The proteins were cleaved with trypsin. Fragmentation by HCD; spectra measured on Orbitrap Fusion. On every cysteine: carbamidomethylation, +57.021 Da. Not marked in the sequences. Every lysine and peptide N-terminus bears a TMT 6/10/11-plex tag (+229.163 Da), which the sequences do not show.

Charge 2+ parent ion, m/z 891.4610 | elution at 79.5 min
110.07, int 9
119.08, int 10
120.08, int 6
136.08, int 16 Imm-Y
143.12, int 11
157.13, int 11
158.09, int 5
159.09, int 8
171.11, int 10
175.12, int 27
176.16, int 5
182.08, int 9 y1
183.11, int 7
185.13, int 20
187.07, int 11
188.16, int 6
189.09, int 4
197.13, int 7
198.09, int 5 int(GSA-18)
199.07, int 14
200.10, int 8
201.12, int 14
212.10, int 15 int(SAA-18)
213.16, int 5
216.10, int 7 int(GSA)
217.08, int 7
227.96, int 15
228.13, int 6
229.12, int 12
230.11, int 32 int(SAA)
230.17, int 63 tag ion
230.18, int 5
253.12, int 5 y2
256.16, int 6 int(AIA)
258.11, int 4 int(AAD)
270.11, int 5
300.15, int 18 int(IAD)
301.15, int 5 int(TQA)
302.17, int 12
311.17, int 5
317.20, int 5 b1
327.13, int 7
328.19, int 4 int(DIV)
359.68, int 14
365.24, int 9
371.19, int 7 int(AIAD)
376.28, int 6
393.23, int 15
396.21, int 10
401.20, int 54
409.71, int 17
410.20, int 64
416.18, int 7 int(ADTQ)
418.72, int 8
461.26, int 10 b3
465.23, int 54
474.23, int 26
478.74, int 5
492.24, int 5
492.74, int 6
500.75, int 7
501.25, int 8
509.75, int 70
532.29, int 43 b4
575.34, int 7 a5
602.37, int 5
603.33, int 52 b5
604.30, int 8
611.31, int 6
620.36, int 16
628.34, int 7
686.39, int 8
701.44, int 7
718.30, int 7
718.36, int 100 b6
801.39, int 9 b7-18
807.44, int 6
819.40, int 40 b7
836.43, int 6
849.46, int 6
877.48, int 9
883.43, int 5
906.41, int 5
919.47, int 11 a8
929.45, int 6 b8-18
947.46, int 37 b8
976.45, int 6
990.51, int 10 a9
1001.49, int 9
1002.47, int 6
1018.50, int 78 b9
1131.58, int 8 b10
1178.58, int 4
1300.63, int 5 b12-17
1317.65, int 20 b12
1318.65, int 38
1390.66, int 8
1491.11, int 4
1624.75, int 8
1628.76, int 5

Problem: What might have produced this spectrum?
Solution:
* SGSAADTQAIADIVAY (confident)

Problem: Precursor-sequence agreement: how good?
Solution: The calculated m/z equals 891.4596; accordingly, the error equals +1.6 ppm.

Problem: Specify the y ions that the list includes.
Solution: y1 and y2.

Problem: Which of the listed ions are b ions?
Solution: b1, b3, b4, b5, b6, b7, b8, b9, b10 and b12.